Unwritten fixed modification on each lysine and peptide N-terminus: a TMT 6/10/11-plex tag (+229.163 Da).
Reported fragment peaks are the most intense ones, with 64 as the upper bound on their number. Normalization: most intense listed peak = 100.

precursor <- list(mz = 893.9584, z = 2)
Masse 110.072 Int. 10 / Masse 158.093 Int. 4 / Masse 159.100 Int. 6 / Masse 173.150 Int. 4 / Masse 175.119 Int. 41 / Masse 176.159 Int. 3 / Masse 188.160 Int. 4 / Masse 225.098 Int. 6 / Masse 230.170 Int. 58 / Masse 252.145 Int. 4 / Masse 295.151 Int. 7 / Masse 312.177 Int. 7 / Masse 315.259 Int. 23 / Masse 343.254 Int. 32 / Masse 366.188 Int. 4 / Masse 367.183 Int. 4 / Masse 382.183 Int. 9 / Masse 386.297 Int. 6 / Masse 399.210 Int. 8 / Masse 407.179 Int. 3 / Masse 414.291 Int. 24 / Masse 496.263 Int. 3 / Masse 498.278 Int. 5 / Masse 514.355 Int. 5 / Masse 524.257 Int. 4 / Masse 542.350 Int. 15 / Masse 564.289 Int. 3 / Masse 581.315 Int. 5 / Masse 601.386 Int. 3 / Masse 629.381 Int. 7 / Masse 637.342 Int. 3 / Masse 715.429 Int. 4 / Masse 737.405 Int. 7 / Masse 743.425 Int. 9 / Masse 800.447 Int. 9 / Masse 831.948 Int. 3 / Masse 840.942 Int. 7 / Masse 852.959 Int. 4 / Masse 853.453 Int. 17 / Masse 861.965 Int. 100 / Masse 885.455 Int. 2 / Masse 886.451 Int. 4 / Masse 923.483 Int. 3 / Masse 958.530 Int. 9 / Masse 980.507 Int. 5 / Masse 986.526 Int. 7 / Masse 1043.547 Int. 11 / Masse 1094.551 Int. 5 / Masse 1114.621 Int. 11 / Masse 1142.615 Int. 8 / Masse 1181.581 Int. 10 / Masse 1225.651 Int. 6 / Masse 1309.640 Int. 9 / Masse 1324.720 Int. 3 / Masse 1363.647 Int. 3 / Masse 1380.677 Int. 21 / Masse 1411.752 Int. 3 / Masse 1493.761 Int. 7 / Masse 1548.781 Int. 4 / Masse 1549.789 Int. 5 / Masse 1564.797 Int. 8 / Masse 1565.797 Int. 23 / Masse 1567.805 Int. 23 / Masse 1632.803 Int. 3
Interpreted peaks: y1 +R = 175.119, y2 +H = 312.177, y3 +S = 399.210, y4 +V = 498.278, b1 +L = 343.254, b2 +A = 414.291, b3 +Q = 542.350, b4 +S = 629.381, b5 +N = 743.425, b6 +G = 800.447, b7 +W = 986.526, b8 +G = 1043.547, b9 +V = 1142.615, y1-NH3 = 158.093, y2-NH3 = 295.151, y3-NH3 = 382.183, y5-CH4SO = 581.315, y7-CH4SO = 737.405, y8-CH4SO = 923.483, y9-CH4SO = 980.507, y10-CH4SO = 1094.551, y11-CH4SO = 1181.581, y12-CH4SO = 1309.640, y13-CH4SO = 1380.677, b10-CH4SO = 1225.651, b11-CH4SO = 1324.720, b12-CH4SO = 1411.752, a1 = 315.259, a2 = 386.297, a3 = 514.355, a4 = 601.386, a5 = 715.429, a7 = 958.530, a9 = 1114.621, precursor-CH4SO 2+ = 861.965, precursor-NH3 2+ = 885.455, imm(H) = 110.072, tag ion = 230.170
Assignment: LAQSNGWGVM(+15.99)VSHR
Match confidence: 99%
Other candidates: -
Mods: oxidation on M10
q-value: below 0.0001
Precursor neutral mass: 1785.902 Da

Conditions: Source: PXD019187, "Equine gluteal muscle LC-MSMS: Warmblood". Taxonomy: Equus caballus. Digested with trypsin. The instrument was Q Exactive HF.